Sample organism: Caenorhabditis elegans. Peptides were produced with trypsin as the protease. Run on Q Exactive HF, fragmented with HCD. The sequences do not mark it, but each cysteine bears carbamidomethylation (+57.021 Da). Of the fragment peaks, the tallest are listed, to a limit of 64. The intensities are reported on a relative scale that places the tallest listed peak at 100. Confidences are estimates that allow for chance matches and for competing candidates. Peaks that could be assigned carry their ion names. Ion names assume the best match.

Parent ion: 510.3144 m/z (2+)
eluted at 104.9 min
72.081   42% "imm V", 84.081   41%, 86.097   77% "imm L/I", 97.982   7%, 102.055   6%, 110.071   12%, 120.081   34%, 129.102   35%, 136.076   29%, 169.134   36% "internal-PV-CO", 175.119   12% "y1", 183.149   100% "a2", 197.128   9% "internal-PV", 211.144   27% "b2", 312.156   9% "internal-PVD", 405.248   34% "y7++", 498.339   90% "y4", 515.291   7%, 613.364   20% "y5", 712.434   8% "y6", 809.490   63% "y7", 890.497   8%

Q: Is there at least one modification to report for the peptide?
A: None.

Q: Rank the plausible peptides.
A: PLPVDPLLR - 0.99

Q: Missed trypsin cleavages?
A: Missed sites: 0.